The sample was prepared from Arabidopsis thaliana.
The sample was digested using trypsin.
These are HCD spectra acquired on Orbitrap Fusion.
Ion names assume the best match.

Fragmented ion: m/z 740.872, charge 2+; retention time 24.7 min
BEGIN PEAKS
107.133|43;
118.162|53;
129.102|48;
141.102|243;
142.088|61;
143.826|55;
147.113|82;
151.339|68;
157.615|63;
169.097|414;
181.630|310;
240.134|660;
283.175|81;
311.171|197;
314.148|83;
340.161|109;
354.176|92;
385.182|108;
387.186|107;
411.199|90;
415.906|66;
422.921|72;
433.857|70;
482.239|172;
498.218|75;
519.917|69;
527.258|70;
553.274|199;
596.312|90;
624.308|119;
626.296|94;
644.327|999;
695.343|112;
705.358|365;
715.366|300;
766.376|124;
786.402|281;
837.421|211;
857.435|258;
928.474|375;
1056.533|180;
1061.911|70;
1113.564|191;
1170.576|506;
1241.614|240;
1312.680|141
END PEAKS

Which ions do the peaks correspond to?
y1: 147.113
y6: 644.327
y7: 715.366
y8: 786.402
y9: 857.435
y10: 928.474
y12: 1056.533
y13: 1113.564
y14: 1170.576
y15: 1241.614
y17²⁺: 705.358
b2: 169.097
b3: 240.134
b4: 311.171
b7: 482.239
b8: 553.274
b9: 624.308
b10: 695.343
b11: 766.376
b12: 837.421
y1-H2O: 129.102
y3-H2O: 387.186
a2: 141.102
a4: 283.175
a9: 596.312
PAAGG internal: 354.176
PAAGGG internal: 411.199
PAAEE internal: 498.218

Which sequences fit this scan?
APAAGGGAAAAAPAAEEK (very strong)

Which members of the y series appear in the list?
y1, y6, y7, y8, y9, y10, y12, y13, y14, y15 and y17.

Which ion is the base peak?
The ion at m/z 644.327 is y6, corresponding to the last 6 residues (PAAEEK), charge 1+.

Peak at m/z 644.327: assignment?
What appears at m/z 644.327 is y6, namely the last 6 residues (PAAEEK), charge 1+.

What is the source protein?
Large ribosomal subunit protein P1y (RPP1C, Q8LEQ0), residues 77 to 94; the same sequence is also encoded elsewhere (other genes: 1).